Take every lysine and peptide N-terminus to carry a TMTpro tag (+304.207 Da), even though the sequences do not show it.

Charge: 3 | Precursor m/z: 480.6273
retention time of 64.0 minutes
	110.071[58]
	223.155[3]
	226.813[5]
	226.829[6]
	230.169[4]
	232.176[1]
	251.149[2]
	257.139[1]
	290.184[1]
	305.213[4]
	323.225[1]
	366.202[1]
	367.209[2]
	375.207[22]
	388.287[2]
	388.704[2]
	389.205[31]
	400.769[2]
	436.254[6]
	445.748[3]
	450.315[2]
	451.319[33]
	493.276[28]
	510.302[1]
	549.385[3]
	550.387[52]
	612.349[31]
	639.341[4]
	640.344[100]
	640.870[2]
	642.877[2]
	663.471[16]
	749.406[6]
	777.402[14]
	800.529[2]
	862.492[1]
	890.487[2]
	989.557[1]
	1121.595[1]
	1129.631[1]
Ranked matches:
#1 MGFHIVK (secure, 99%)
PTMs: only the fixed ones
Molecular formula: C55[13C]14H112N12[15N]4O14S
Calculated monoisotopic mass: 1438.8616 Da
Mass error: -1.0 ppm
Bonds covered: 6 of 6
From protein: Survival protein SurA (surA, Q6MRQ7)
Species: Bdellovibrio bacteriovorus
Identified fragments: 640.344 (b3), 110.071 (imm(H)), 550.387 (y2), 451.319 (y1), 389.205 (b4^2), 612.349 (a3), 493.276 (b2), 663.471 (y3), 777.402 (b4), 436.254 (b1), 749.406 (a4), 305.213 (cleaved tag), 223.155 (internal HI-28), 445.748 (b5^2), 251.149 (internal HI), 800.529 (y4), 400.769 (y4^2), 890.487 (b5), 989.557 (b6), 862.492 (a5)

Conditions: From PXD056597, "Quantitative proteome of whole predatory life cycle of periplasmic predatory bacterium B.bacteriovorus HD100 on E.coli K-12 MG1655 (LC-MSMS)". Sample source (organism): Bdellovibrio bacteriovorus HD100. Sample details: strain: HD100 and K-12 MG1655; material: cell pellet; genotype: wild type; medium: Ca/HEPES buffer. Digestion was done with trypsin. Acquisition was done on Orbitrap Fusion Lumos.